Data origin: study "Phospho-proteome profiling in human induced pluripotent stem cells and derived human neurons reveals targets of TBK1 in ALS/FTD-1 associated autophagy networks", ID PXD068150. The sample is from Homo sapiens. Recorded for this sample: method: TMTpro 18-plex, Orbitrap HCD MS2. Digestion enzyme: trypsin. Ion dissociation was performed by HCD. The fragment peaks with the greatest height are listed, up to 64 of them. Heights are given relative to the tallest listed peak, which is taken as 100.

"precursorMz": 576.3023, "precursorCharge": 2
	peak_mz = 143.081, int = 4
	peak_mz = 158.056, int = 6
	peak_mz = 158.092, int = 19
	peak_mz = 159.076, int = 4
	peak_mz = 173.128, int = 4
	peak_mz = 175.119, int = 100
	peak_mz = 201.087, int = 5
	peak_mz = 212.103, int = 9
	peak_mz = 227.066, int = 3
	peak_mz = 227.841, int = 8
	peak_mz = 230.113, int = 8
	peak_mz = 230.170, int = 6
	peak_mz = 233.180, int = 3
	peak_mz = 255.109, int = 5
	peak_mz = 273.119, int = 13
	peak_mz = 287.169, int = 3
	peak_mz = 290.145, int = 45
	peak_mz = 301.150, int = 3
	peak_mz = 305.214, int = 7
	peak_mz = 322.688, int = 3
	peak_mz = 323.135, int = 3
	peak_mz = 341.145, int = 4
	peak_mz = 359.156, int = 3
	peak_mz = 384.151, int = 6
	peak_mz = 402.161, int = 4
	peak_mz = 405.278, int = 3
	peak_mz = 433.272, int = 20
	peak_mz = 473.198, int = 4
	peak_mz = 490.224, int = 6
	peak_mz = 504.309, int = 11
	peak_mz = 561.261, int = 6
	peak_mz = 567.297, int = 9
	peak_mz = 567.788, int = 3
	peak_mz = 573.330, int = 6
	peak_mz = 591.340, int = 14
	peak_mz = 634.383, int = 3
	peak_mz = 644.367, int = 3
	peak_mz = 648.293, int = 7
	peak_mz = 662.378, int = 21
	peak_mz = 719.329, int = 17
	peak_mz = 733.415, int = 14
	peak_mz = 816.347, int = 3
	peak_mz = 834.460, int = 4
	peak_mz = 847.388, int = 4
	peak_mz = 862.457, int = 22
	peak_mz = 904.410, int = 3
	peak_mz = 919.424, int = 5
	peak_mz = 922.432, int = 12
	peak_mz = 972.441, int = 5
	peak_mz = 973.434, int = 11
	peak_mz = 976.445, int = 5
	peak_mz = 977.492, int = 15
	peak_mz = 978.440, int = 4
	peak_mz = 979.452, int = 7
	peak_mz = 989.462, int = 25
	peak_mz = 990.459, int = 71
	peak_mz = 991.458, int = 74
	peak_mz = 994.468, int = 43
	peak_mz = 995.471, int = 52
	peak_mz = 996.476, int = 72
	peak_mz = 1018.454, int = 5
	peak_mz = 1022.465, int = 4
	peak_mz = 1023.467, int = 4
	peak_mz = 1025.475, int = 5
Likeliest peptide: (+304.21)-QASAAEDR
Confidence in the match: 0.99
Also possible: none
Modifications: a TMTpro tag on the N-terminus; Formula: C40[13C]7H79N13[15N]2O18; Calculated mass: 1150.5903 Da; Error: -0.2 ppm; Cleavages seen: 7 of 7; Residues whose order the peaks leave open: none
Peak identities: 143.081 is int AA, 158.092 is y1-NH3, 159.076 is int AS, 175.119 is y1, 201.087 is int AE, 212.103 is int ASA-H2O, 230.113 is int ASA, 273.119 is y2-NH3, 290.145 is y2, 301.150 is int ASAA, 305.214 is cleaved tag, 359.156 is int SAAE, 402.161 is y3-NH3, 405.278 is a1, 433.272 is b1, 473.198 is y4-NH3, 490.224 is y4, 504.309 is b2, 561.261 is y5, 567.297 is parent-H2O 2+, 567.788 is parent-NH3 2+, 573.330 is b3-H2O, 591.340 is b3, 634.383 is a4, 644.367 is b4-H2O, 648.293 is y6, 662.378 is b4, 719.329 is y7, 733.415 is b5, 834.460 is a6, 862.457 is b6, 977.492 is b7